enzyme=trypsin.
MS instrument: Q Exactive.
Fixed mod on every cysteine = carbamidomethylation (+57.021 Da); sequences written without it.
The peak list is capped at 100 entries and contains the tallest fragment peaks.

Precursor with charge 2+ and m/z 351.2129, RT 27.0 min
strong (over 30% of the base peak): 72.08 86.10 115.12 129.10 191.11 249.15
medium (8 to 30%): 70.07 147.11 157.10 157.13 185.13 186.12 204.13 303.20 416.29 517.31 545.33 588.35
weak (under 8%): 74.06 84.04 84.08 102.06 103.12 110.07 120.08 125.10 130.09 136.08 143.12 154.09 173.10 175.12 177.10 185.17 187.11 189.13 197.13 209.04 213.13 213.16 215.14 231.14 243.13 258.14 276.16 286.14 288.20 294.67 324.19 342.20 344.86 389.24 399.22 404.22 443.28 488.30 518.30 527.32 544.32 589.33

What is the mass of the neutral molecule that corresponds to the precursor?
Computed: 700.411 Da. Method: (m/z − 1.00728) × 2.

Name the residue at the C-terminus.
Lysine (K)

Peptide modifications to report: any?
The answer is no.

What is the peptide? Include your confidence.
GVEIVGK
How sure: 99%

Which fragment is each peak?
V immonium at 72.08, E-H2O immonium at 84.04, K-NH3 immonium at 84.08, L/I immonium at 86.10, E immonium at 102.06, a2 at 129.10, y1-NH3 at 130.09, y1 at 147.11, b2 at 157.10, int. IV-CO at 185.17, y2-H2O at 186.12, y2-NH3 at 187.11, y2 at 204.13, int. IV at 213.16, int. EI-CO at 215.14, int. EI at 243.13, a3 at 258.14, b3 at 286.14, y3 at 303.20, precursor-H2O²⁺ at 342.20, b4 at 399.22, y4 at 416.29, y5-H2O at 527.32, y5 at 545.33

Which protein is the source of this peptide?
Adenosine kinase (RAM_11155, A0A9R0U7K0), residues 224 to 230.